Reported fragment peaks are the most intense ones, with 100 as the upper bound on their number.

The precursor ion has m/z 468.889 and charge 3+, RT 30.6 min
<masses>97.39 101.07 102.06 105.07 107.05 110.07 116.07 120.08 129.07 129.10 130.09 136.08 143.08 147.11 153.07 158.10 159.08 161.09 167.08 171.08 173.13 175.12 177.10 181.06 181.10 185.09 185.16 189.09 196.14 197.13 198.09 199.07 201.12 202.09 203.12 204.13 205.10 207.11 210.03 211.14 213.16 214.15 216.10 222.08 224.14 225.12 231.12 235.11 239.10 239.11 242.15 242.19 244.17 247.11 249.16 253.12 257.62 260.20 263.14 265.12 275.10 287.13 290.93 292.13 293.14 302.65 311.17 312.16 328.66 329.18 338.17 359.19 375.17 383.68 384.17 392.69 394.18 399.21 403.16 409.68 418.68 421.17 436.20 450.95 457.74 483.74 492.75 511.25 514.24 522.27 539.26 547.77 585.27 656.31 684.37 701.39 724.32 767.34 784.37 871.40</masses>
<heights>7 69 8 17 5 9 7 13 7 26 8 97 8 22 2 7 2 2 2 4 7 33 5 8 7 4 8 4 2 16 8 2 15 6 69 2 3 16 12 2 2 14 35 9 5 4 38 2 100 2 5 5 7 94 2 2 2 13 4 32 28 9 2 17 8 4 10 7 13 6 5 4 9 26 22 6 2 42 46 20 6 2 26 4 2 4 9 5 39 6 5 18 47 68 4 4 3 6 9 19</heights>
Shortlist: {"EYQLSQAADSHR": 0.99}
Modifications: none
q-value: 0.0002
Taxon: Porites lobata
Neutral mass: 1403.645 Da
Fragment matches: 175.12 y1 +R | 399.21 y3 +SH | 514.24 y4 +D | 257.62 y4 2+ | 585.27 y5 +A | 293.14 y5 2+ | 656.31 y6 +A | 328.66 y6 2+ | 784.37 y7 +Q | 392.69 y7 2+ | 871.40 y8 +S | 436.20 y8 2+ | 492.75 y9 2+ +L | 421.17 b3 +EYQ | 767.34 y7-NH3 | 383.68 y7-H2O 2+ | 384.17 y7-NH3 2+ | 483.74 y9-H2O 2+ | 547.77 y10-H2O 2+ | 275.10 b2-H2O | 403.16 b3-H2O | 102.06 a1 | 265.12 a2 | 143.08 int. AA | 173.13 int. LS-CO | 198.09 int. SQ-H2O | 201.12 int. LS | 214.15 int. QL-CO | 216.10 int. SQ | 242.15 int. QL | 287.13 int. SQA | 292.13 int. YQ | 311.17 int. QLS-H2O | 329.18 int. QLS | 101.07 immonium Q | 110.07 immonium H | 136.08 immonium Y

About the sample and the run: Species: Porites lobata. The sample: material: coral fragment; extract: host S9 post-mitochondrial protein fraction, tryptic digest. Protein cleavage by trypsin. The fragmentation method was HCD, and the measurements were made on Q Exactive.